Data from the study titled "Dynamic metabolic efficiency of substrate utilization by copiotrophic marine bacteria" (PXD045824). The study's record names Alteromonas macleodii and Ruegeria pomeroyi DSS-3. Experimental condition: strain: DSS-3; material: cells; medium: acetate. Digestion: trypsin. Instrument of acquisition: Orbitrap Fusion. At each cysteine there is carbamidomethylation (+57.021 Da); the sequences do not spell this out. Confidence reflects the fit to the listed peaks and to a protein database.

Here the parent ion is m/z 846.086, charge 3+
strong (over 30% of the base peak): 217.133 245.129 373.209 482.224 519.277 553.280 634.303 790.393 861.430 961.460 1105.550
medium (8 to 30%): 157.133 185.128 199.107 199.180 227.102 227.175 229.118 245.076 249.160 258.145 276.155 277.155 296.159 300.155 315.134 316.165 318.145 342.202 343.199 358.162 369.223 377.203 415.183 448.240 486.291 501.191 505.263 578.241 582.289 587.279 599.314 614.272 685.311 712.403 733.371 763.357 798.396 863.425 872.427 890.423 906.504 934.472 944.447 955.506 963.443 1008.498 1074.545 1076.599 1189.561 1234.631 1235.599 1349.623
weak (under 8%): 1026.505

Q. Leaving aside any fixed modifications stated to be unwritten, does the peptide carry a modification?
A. Modifications to report: none.

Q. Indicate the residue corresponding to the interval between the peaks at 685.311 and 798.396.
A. The residue matching the gap of 113.085 is leucine or isoleucine (L/I), residue mass 113.084.

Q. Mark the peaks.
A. 276.155 = y2 | 377.203 = y3 | 448.240 = y4 | 519.277 = y5 | 634.303 = y6 | 733.371 = y7 | 790.393 = y8 | 861.430 = y9 | 1008.498 = y10 | 1105.550 = y11 | 553.280 = y11^2+ | 1349.623 = y13 | 185.128 = b2 | 685.311 = b7 | 798.396 = b8 | 961.460 = b9 | 1074.545 = b10 | 258.145 = y2-H2O | 482.224 = b5-NH3 | 157.133 = a2 | 199.107 = internal-EP-CO | 199.180 = internal-LL-CO | 217.133 = internal-PF-CO | 227.102 = internal-EP | 227.175 = internal-LL | 229.118 = internal-DL | 245.076 = internal-DE | 245.129 = internal-PF | 249.160 = internal-LY-CO | 277.155 = internal-LY | 300.155 = internal-ADL | 316.165 = internal-PFA | 342.202 = internal-LLD | 358.162 = internal-LDE | 415.183 = internal-DADL | 505.263 = internal-DLYL | 587.279 = internal-PFAGVD

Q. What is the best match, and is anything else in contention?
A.
- ALAQDADLYLLDEPFAGVDAATEK [secure]
Apparently also in the isolation window: AGITANAICPGYIATEMVM[+15.9949]AIPEK [z=3] - 343.199 = b4 | 373.209 = y3 | 486.291 = y4 | 599.314 = b7 | 872.427 = b9 | 934.472 = y8 | 1026.505 = b11 | 1189.561 = b12 | 1235.599 = y11